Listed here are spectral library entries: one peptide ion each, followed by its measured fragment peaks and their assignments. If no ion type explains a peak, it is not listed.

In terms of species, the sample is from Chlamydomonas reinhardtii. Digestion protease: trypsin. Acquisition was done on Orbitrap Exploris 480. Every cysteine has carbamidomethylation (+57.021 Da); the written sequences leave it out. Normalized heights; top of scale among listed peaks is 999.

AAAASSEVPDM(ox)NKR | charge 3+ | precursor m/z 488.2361
[
158.0928: 90 y1-NH3
175.1195: 541 y1
212.1039: 40 int. AAS-H2O
214.1189: 439 b3
230.1137: 78 int. AAS
286.1040: 316 int. SSE-H2O
304.1138: 211 int. SSE
316.1499: 63 int. SEV
356.6895: 113 y6-CH4SO++
375.1497: 111 int. ASSE
388.6893: 280 y6++
403.1815: 48 int. SSEV
438.2238: 52 y7++
500.2956: 174 y4-CH4SO
546.2559: 43 y9++
564.2911: 87 y4
589.7740: 50 y10++
661.3173: 117 y5-H2O
679.3164: 83 y5
712.3749: 776 y6-CH4SO
759.3548: 61 y6-NH3
776.3735: 999 y6
811.4385: 85 y7-CH4SO
875.4344: 103 y7
]
ID confidence: secure

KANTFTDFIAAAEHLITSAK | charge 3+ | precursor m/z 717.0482
[
182.1294: 43 b2-H2O
200.1394: 150 b2
216.0983: 82 int. NT
218.1503: 136 y2
221.1288: 44 int. TF-CO
249.1236: 47 int. TF
251.1509: 87 int. HL
267.1091: 50 int. EH
287.1351: 45 int. ANT
297.1561: 58 b3-NH3
305.1821: 136 y3
314.1826: 60 b3
338.1472: 55 int. AEH
364.1508: 127 int. FTD
380.1936: 76 int. EHL
385.2313: 151 y7++
389.6903: 43 b7++
406.2307: 287 y4
409.1838: 41 int. AAEH
440.7488: 44 y8-H2O++
451.2309: 67 int. AEHL
463.2260: 46 b8++
485.2726: 116 y9++
519.3147: 258 y5
519.7669: 100 b9++
520.7917: 163 y10++
544.2900: 45 b5-H2O
555.2869: 93 b10++
556.3104: 165 y11++
562.2997: 83 b5
590.8028: 44 b11++
591.3050: 50 b11++ iso1
612.8561: 45 y12++
632.3977: 301 y6
635.3489: 93 a6
645.3339: 47 b6-H2O
663.3475: 63 b6
711.3755: 105 precursor-NH3+++
759.3736: 177 b14++
759.8736: 188 b14++ iso1
761.3543: 73 b7-NH3
769.4569: 379 y7
778.3732: 606 b7
794.4223: 62 y15++
794.9250: 88 y15++ iso1
815.9138: 104 b15++
816.4175: 188 b15++ iso1
872.4600: 58 b16++
872.9596: 83 b16++ iso1
897.4445: 60 a8
898.5042: 300 y8
907.4321: 109 b8-H2O
908.4229: 121 b8-NH3
914.4764: 75 b17-NH3++
925.4421: 999 b8
969.5370: 363 y9
975.5001: 48 y18++
976.0041: 76 y18++ iso1
1011.0186: 46 y19++
1038.5248: 231 b9
1040.5743: 412 y10
1109.5624: 128 b10
1111.6123: 589 y11
1180.6046: 65 b11
1224.6974: 90 y12
1251.6277: 56 b12
1380.6849: 143 b13
1486.7899: 48 y14
1587.8444: 41 y15
1588.8457: 52 y15 iso1
]
ID confidence: secure

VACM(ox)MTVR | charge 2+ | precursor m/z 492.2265
[
158.0930: 142 y1-NH3
171.1133: 343 b2
175.1195: 999 y1
331.1444: 149 b3
375.1752: 134 y6-CH4SO++
375.2363: 237 y3
398.1687: 130 y6-H2O++
407.1754: 585 y6++
410.6953: 71 y7-CH4SO++
442.6937: 198 y7++
506.2760: 677 y4
589.3144: 432 y5-CH4SO
653.3137: 478 y5
749.3451: 940 y6-CH4SO
813.3432: 621 y6
820.3828: 579 y7-CH4SO
884.3813: 510 y7
]
ID confidence: secure

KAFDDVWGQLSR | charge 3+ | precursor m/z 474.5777
[
158.0930: 45 y1-NH3
159.0922: 999 imm. W
173.1295: 17 int. LS-CO
175.1195: 207 y1
183.1135: 20 b2-NH3
186.0877: 159 int. GQ
191.1187: 24 int. AF-CO
200.1406: 28 b2
201.1243: 38 int. LS
219.1134: 20 int. AF
243.1467: 35 y4-H2O++
245.1264: 40 y2-NH3
262.1512: 112 y2
299.1725: 22 int. GQL
329.1991: 21 b3-H2O
330.1301: 19 int. DDV
347.2074: 45 b3
358.2101: 29 y3-NH3
365.1881: 81 y6-NH3++
372.1666: 21 int. WGQ
375.2356: 190 y3
378.1292: 53 int. FDD
449.1680: 43 int. AFDD
462.2351: 79 b4
477.1990: 31 int. FDDV
485.2852: 28 y4-H2O
486.2676: 50 y4-NH3
503.2946: 147 y4
529.2630: 18 y9-H2O++
542.3059: 21 y5-H2O
543.2892: 89 y5-NH3
559.2522: 65 b5-H2O
560.3158: 843 y5
577.2626: 286 b5
648.3365: 123 a6
658.3206: 38 b6-H2O
676.3310: 219 b6
729.3727: 19 y6-NH3
746.3965: 260 y6
]
ID confidence: secure

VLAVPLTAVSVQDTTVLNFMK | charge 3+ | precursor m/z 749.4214
[
159.1132: 119 int. VS-CO
169.1343: 37 int. VP-CO
171.1134: 71 int. AV
173.0930: 39 int. TA
183.1496: 214 int. PL-CO
185.1653: 619 a2
187.1083: 79 int. VS
197.1287: 61 int. VP
211.1444: 158 int. PL
213.1600: 930 b2
228.1345: 88 int. VQ
244.0932: 91 int. QD
262.1190: 50 int. NF
268.1659: 81 int. AVP
278.1537: 153 y2
284.1972: 999 b3
294.1815: 162 int. PLT-H2O
312.1919: 217 int. PLT
327.2040: 44 int. VLN
355.2716: 211 a4
375.2028: 54 int. LNF
383.2303: 320 int. PLTA
383.2665: 187 b4
425.2210: 148 y3
430.1947: 35 int. SVQD
482.2977: 276 int. PLTAV
522.2379: 44 y4-NH3
539.2656: 289 y4
569.3299: 109 int. PLTAVS
589.7979: 56 y10-H2O++
652.3480: 375 y5
676.4425: 52 b7-H2O
694.4517: 50 b7
747.4804: 35 b8-H2O
751.4168: 210 y6
765.4890: 124 b8
852.4622: 190 y7
933.5878: 72 b10-H2O
953.5121: 191 y8
1050.5359: 42 y9-H2O
1068.5410: 340 y9
1178.5820: 44 y10-H2O
1179.5781: 141 y10-NH3
1196.5997: 252 y10
1295.6720: 62 y11
1364.6931: 37 y12-H2O
1365.6831: 69 y12-NH3
1382.6997: 187 y12
1383.7037: 207 y12 iso1
1481.7656: 56 y13
]
ID confidence: secure